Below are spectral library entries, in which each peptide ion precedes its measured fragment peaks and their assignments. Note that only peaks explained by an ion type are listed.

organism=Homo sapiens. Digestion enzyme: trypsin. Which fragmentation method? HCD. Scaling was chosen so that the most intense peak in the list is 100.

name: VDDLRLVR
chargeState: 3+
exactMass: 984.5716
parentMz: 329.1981
mz: [112.087,158.093,175.119,187.108,203.067,215.102,231.061,257.161,263.677,270.192,274.187,320.219,377.733,383.276,385.217,386.246,387.274,434.753,435.248,443.759,482.346,498.305,500.246,526.347,639.431,684.404,712.401,754.461]
intensity: [2,5,25,4,2,3,3,2,2,1,15,5,2,2,1,33,12,3,6,100,5,2,3,11,6,3,5,1]
ion: ["imm R-17","y1-17","y1","a2","int. DD-28","b2","int. DD","y2-17","y4-17(2+)","int. LR","y2","y5-17(2+)","y6-17(2+)","int. LRL","int. DLR","y6(2+)","y3","y7-18(2+)","y7-17(2+)","y7(2+)","int. LRLV","int. DLRL","int. DDLR","y4-17","y5-17","a6","b6","y6-17"]
How sure: 99%

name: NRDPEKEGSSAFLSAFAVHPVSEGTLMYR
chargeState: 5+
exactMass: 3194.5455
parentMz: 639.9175
mz: [110.072,120.081,131.082,159.077,175.119,183.113,191.118,201.123,219.113,235.119,237.135,254.125,271.152,291.657,306.146,308.172,338.183,377.183,386.179,455.242,469.224,506.912,507.243,567.784,576.790,577.267,582.308,586.271,612.275,636.313,636.513,645.320,650.800,659.806,683.353,694.852,707.336,716.349,721.369,730.372,740.374,750.858,759.863,786.378,794.902,803.908,830.420,838.408,839.426,869.417,873.936,882.942,938.441,939.476,956.453,1134.561,1152.573,1248.603,1289.633]
intensity: [13,96,15,11,13,7,10,7,9,6,16,16,43,6,7,14,33,8,75,25,100,9,9,8,8,14,47,60,51,18,6,17,25,100,8,13,13,24,12,33,38,37,11,10,26,97,13,6,41,18,29,79,7,11,15,19,82,6,11]
ion: ["imm H","imm F","int. SA-28","int. SA","y1","int. LS-18","int. AF-28","int. LS","int. AF","int. HP","int. VH","b2-17","b2","y4(2+)","int. SAF","int. AVH","y2","int. SAFA","b3","int. FAVH","y3","b14(3+)","b14(3+) 13C","y10-18(2+)","y10(2+)","b11-18(2+)","y4","b11(2+)","b5","b18(3+)","p-17(5+)","y11(2+)","b12-18(2+)","b12(2+)","y5","y12(2+)","b13-18(2+)","b13(2+)","y13-18(2+)","y13(2+)","b6","b14-18(2+)","b14(2+)","b15-18(2+)","y14-18(2+)","y14(2+)","y15-18(2+)","b24(3+)","y15(2+)","b7","y16-18(2+)","y16(2+)","y8-18","y17(2+)","y8","y10-18","y10","b24-17(2+)","y11"]
How sure: 99%

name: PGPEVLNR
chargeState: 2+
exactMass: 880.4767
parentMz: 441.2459
mz: [127.087,155.082,175.119,199.108,227.103,252.135,272.136,284.125,289.163,326.171,353.182,355.200,363.168,364.210,381.178,402.246,452.253,480.245,501.315,593.328,612.348,630.358,727.411,767.403,784.433]
intensity: [17,46,12,10,24,2,2,7,12,4,2,2,2,15,13,41,2,6,66,2,5,24,70,5,100]
ion: ["a2","b2","y1","int. PE-28","int. PE","b3","y2-17","int. GPE","y2","int. PEV","a4","y6-18(2+)","b4-18","y6(2+)","b4","y3","a5","b5","y4","b6","y5-18","y5","y6","y7-17","y7"]
How sure: 99%

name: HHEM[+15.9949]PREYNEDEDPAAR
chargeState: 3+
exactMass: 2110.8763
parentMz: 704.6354
mz: [158.092,175.119,247.130,275.125,386.159,414.246,551.205,658.317,658.948,683.299,698.631,822.866,849.828,854.867,887.388,902.381,910.888,919.381,955.918,987.909]
intensity: [3,9,5,29,4,100,3,4,38,68,4,12,36,5,21,3,3,25,14,15]
ion: ["y1-17","y1","a2","b2","b3-18","y4","b4","y6","y16(3+)","p-64(3+)","p-18(3+)","y14-64(2+)","b13(2+)","y14(2+)","y15-64(2+)","y8","y15-17(2+)","y15(2+)","y16-64(2+)","y16(2+)"]
How sure: 99%